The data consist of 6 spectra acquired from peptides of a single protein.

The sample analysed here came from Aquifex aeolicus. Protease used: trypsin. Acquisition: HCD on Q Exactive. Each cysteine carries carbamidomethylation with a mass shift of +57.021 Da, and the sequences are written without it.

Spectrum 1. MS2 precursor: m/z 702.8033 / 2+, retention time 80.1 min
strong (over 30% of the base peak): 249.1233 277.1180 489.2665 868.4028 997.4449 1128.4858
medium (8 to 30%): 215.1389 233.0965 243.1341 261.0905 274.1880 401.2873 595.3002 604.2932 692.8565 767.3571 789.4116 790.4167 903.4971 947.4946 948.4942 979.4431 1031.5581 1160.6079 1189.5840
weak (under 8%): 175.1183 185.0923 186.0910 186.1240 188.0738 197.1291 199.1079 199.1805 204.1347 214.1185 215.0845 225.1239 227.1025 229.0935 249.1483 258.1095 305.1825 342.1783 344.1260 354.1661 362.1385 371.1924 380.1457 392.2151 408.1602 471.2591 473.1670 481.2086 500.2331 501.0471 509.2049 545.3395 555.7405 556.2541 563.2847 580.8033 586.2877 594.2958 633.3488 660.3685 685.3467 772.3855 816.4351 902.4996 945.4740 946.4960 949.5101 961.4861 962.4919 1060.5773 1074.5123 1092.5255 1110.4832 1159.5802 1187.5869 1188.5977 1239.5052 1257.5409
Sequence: FEMETYDPSTGK
Posterior probability: 0.99
What each peak is: 185.09 [int(PS)], 186.12 [y2-H2O], 204.13 [y2], 233.10 [int(EM-CO)], 249.12 [a2], 261.09 [int(EM)], 277.12 [b2], 305.18 [y3], 344.13 [int(MET-H2O)], 362.14 [int(MET)], 380.15 [int(TYD)], 392.22 [y4], 408.16 [b3], 471.26 [y5-H2O], 489.27 [y5], 555.74 [y10-H2O(2+)], 586.29 [y6-H2O], 604.29 [y6], 767.36 [y7], 868.40 [y8], 979.44 [y9-H2O], 997.44 [y9], 1110.48 [y10-H2O], 1128.49 [y10], 1239.51 [y11-H2O], 1257.54 [y11]

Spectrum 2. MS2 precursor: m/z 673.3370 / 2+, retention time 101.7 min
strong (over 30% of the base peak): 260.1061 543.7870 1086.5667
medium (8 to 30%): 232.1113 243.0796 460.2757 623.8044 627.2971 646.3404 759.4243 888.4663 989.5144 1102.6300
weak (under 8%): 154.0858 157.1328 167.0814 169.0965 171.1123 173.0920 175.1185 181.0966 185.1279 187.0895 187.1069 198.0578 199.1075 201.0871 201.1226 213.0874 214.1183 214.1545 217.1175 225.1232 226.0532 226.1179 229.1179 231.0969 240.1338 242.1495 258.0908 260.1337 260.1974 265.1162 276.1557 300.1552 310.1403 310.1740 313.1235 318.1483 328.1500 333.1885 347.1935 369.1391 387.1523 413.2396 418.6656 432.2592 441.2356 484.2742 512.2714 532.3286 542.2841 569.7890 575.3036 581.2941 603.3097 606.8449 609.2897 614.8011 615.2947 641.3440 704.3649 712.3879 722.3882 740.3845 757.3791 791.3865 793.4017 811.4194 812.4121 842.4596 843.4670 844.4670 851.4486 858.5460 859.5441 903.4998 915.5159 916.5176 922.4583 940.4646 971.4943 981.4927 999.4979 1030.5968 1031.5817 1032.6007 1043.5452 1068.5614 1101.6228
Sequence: VCPTELADLAEK
Posterior probability: 0.99
What each peak is: 157.13 [int(LA-CO)], 171.11 [int(PT-CO)], 173.09 [int(AE-CO)], 181.10 [int(PT-H2O)], 185.13 [int(LA)], 199.11 [int(PT)], 201.09 [int(AE)], 201.12 [int(DL-CO)], 213.09 [int(TE-H2O)], 229.12 [int(DL)], 231.10 [int(TE)], 232.11 [a2], 258.09 [int(CP)], 260.11 [b2], 276.16 [y2], 300.16 [int(LAD)], 310.14 [int(PTE-H2O)], 328.15 [int(PTE)], 347.19 [y3], 413.24 [int(LADL)], 441.24 [int(PTEL)], 460.28 [y4], 512.27 [int(PTELA)], 543.79 [y10(2+)], 575.30 [y5], 614.80 [y11-H2O(2+)], 615.29 [y11-NH3(2+)], 623.80 [y11(2+)], 627.30 [int(PTELAD)], 646.34 [y6], 759.42 [y7], 888.47 [y8], 989.51 [y9], 1068.56 [y10-H2O], 1086.57 [y10]

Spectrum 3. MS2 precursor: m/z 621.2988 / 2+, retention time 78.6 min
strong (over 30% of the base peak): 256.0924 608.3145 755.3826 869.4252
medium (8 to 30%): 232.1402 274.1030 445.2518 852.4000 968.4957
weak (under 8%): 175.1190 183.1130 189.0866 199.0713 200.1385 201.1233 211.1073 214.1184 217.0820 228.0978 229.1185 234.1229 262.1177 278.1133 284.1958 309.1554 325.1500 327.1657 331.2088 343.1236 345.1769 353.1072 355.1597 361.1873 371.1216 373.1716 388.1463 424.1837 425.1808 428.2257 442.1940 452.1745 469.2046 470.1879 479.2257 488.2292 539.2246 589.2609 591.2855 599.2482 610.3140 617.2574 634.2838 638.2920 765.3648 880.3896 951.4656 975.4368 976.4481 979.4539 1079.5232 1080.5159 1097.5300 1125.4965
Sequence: GSEVNFYNVGR
Posterior probability: 0.99
What each peak is: 175.12 [y1], 189.09 [int(SE-CO)], 199.07 [int(SE-H2O)], 201.12 [int(EV-CO)], 211.11 [int(EV-H2O)], 214.12 [int(VN)], 217.08 [int(SE)], 229.12 [int(EV)], 232.14 [y2], 234.12 [int(NF-CO)], 256.09 [b3-H2O], 262.12 [int(NF)], 274.10 [b3], 278.11 [int(YN)], 331.21 [y3], 345.18 [a4], 355.16 [b4-H2O], 361.19 [int(VNF)], 373.17 [b4], 425.18 [int(NFY)], 428.23 [y4-NH3], 445.25 [y4], 469.20 [b5-H2O], 470.19 [b5-NH3], 539.22 [int(NFYN)], 591.29 [y5-NH3], 608.31 [y5], 617.26 [b6-NH3], 634.28 [b6], 755.38 [y6], 852.40 [y7-NH3], 869.43 [y7], 951.47 [y8-NH3], 968.50 [y8], 1079.52 [y9-H2O], 1080.52 [y9-NH3], 1097.53 [y9]

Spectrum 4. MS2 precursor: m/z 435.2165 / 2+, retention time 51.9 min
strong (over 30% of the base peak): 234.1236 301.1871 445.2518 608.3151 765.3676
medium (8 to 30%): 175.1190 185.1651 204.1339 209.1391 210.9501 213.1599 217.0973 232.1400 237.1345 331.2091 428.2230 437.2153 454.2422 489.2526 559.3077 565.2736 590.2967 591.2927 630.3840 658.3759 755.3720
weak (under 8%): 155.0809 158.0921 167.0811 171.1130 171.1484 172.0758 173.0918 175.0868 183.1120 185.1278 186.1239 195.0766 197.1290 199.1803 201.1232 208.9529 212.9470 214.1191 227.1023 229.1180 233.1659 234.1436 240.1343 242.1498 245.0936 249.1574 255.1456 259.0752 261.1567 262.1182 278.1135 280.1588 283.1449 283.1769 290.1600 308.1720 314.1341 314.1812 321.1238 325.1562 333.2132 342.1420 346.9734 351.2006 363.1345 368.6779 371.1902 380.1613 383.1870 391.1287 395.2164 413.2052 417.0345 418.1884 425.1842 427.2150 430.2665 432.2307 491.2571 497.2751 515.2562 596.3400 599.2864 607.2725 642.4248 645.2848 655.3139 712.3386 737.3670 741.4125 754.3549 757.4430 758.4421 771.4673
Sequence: NFYNVGR
Posterior probability: 0.99
What each peak is: 158.09 [y1-NH3], 175.12 [y1], 232.14 [y2], 234.12 [a2], 245.09 [b2-NH3], 262.12 [b2], 314.18 [y3-NH3], 331.21 [y3], 425.18 [b3], 428.22 [y4-NH3], 445.25 [y4], 591.29 [y5-NH3], 608.32 [y5]

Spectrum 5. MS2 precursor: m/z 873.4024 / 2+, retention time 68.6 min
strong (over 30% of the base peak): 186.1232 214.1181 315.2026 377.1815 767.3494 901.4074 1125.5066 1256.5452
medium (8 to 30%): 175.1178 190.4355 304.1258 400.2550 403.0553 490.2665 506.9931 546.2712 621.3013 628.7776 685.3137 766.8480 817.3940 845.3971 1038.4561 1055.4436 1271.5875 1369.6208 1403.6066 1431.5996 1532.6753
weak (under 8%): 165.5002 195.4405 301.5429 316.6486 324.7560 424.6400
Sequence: NVYLMSHPEEACPAK
Posterior probability: 0.99
What each peak is: 186.12 [a2], 214.12 [b2], 315.20 [y3], 377.18 [b3], 490.27 [b4], 546.27 [y5], 621.30 [b5], 628.78 [y11(2+)], 685.31 [y12(2+)], 766.85 [y13(2+)], 767.35 [y13(2+)+i], 845.40 [b7], 901.41 [y8], 1038.46 [y9], 1125.51 [y10], 1256.55 [y11], 1369.62 [y12], 1403.61 [a12], 1431.60 [b12], 1532.68 [y13]

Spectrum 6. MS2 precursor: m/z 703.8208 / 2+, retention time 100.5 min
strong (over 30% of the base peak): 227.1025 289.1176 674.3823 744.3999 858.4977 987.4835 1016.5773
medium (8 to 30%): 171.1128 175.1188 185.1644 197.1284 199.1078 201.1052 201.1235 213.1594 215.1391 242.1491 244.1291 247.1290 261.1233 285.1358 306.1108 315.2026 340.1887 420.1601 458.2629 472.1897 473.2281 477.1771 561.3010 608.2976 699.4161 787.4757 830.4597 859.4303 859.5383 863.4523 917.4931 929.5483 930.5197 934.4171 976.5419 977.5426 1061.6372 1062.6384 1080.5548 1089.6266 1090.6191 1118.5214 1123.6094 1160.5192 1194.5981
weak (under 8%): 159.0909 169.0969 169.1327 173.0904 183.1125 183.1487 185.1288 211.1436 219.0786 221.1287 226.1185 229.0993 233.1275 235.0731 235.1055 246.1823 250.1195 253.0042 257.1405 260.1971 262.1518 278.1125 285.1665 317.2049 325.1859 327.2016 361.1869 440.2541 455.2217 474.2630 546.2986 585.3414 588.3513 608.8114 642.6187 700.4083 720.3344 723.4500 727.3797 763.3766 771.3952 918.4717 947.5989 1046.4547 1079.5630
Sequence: [Formyl]-YPMGADPTGQVSR
Posterior probability: 0.85
What each peak is: 175.12 [y1], 261.12 [a2], 262.15 [y2], 289.12 [b2], 420.16 [b3], 477.18 [b4], 546.30 [y5], 608.30 [y12(2+)], 727.38 [y7-NH3], 744.40 [y7], 859.43 [y8], 987.48 [y10], 1118.52 [y11]

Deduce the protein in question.
Alkyl hydroperoxide reductase C (ahpC1, O66779).

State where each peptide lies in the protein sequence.
FEMETYDPSTGK (25-36), VCPTELADLAEK (64-75), YPMGADPTGQVSR (112-124), GSEVNFYNVGR (151-161), NFYNVGR (155-161), NVYLMSHPEEACPAK (173-187).

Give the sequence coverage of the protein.
Coverage 30% (63/211 residues).